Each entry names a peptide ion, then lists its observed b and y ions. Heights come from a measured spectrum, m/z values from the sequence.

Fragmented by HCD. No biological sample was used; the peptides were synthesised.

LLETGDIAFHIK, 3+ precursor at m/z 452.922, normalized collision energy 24
147.113|10 = y1
227.175|53 = b2
260.197|7 = y2
272.666|1 = y4++
308.184|5 = y5++
356.218|5 = b3
364.726|9 = y6++
397.256|8 = y3
422.240|3 = y7++
450.751|15 = y8++
457.266|2 = b4
501.274|40 = y9++
544.324|24 = y4
565.796|100 = y10++
605.827|1 = b11++
615.361|37 = y5
622.338|49 = y11++
629.314|13 = b6
728.445|7 = y6
742.398|3 = b7
843.472|3 = y7
900.494|12 = y8
1001.541|8 = y9

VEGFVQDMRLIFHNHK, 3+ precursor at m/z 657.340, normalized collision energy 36
147.113|36 = y1
229.118|100 = b2
284.172|59 = y2
286.140|44 = b3
398.215|41 = y3
398.217|41 = y6++
535.274|26 = y4
598.329|34 = y9++
682.342|32 = y5
719.872|17 = y11++
769.406|35 = y12++
871.451|72 = y14++
935.973|30 = y15++

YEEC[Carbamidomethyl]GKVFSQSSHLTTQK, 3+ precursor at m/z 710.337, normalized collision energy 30
147.113|31 = y1
275.171|6 = y2
293.113|100 = b2
364.208|15 = y6++
376.219|18 = y3
422.156|21 = b3
451.241|7 = y8++
477.267|37 = y4
558.786|14 = y10++
582.186|4 = b4
590.351|33 = y5
632.320|20 = y11++
681.854|18 = y12++
727.410|15 = y6
745.902|5 = y13++
767.303|7 = b6
770.330|13 = b13++
774.412|43 = y14++
814.442|21 = y7
826.872|4 = b14++
854.428|48 = y15++
866.371|20 = b7
877.396|7 = b15++
901.474|44 = y8
918.949|84 = y16++
927.920|11 = b16++
983.470|36 = y17++
1013.440|7 = b8
1029.532|6 = y9
1116.564|21 = y10
1263.633|30 = y11
1362.701|14 = y12

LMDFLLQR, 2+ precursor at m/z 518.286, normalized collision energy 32
175.119|8 = y1
245.132|11 = b2
303.178|6 = y2
338.711|1 = y5++
360.159|12 = b3
416.262|18 = y3
461.744|1 = y7++
507.227|2 = b4
529.346|18 = y4
620.311|1 = b5
676.414|32 = y5
791.441|100 = y6
922.482|24 = y7

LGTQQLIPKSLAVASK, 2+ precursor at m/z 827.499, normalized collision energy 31
147.113|6 = y1
171.113|4 = b2
234.145|15 = y2
272.160|4 = b3
305.182|16 = y3
400.219|9 = b4
404.250|6 = y4
475.287|5 = y5
528.278|13 = b5
588.372|4 = y6
627.893|1 = y12++
641.362|19 = b6
675.404|8 = y7
675.411|8 = b13++
691.922|4 = y13++
742.446|6 = y14++
754.446|27 = b7
770.956|6 = y15++
803.499|3 = y8
900.551|100 = y9
1013.635|29 = y10
1126.719|17 = y11
1250.747|1 = b12
1254.778|8 = y12

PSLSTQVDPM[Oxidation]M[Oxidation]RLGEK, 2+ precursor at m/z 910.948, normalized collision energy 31
147.113|6 = y1
185.092|40 = b2
298.176|23 = b3
333.177|12 = y3
385.208|28 = b4
446.261|5 = y4
486.256|9 = b5
497.246|3 = y8++
602.362|7 = y5
614.314|29 = b6
713.383|21 = b7
718.847|4 = y12++
762.363|10 = y13++
818.905|11 = y14++
828.410|82 = b8
862.421|4 = y15++
993.486|100 = y8
1108.513|27 = y9
1207.581|26 = y10
1335.640|8 = y11
1436.687|9 = y12
1523.719|7 = y13

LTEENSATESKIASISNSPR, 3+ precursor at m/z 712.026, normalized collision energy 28
175.119|3 = y1
215.139|28 = b2
272.172|4 = y2
344.182|5 = b3
359.204|3 = y3
473.247|9 = y4
536.809|3 = y10++
560.279|23 = y5
580.325|9 = y11++
587.267|3 = b5
644.846|4 = y12++
652.322|4 = b12++
673.363|8 = y6
687.841|3 = b13++
695.370|17 = y13++
730.889|15 = y14++
745.336|3 = b7
760.395|34 = y7
774.405|25 = y15++
831.415|71 = b16++
831.426|71 = y16++
831.432|71 = y8
895.948|41 = y17++
944.516|13 = y9
960.469|100 = y18++
1010.993|43 = y19++
1159.643|4 = y11
1190.554|4 = b11

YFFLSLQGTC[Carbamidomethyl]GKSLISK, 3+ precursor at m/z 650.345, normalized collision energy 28
147.113|4 = y1
234.145|16 = y2
311.139|46 = b2
347.229|4 = y3
458.207|13 = b3
460.313|1 = y4
497.273|1 = y9++
525.784|6 = y10++
547.345|5 = y5
571.292|1 = b4
589.814|11 = y11++
646.356|15 = y12++
689.872|57 = y13++
732.461|3 = y7
746.414|42 = y14++
819.948|100 = y15++
892.492|5 = y8
893.482|15 = y16++
993.540|3 = y9
1050.561|16 = y10
1178.620|5 = y11
1291.704|1 = y12
1378.736|2 = y13

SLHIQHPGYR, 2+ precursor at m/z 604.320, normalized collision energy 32
175.119|8 = y1
201.123|2 = b2
315.161|1 = y5++
338.182|73 = y2
395.204|3 = y3
435.733|4 = y7++
451.266|15 = b4
492.257|50 = y4
504.262|100 = y8++
560.804|7 = y9++
579.325|12 = b5
629.315|40 = y5
716.384|8 = b6
757.374|78 = y6
870.458|66 = y7
1007.517|12 = y8
1033.521|2 = b9

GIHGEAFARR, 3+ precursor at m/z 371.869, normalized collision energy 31
166.114|1 = y2++
171.113|3 = b2
175.119|15 = y1
201.632|1 = y3++
275.166|2 = y4++
283.140|1 = b6++
308.172|4 = b3
310.685|15 = y5++
331.220|1 = y2
365.193|1 = b4
375.206|5 = y6++
402.257|2 = y3
403.717|100 = y7++
472.246|56 = y8++
494.236|1 = b5
549.326|2 = y4
565.273|1 = b6
620.363|3 = y5
749.405|1 = y6
806.427|3 = y7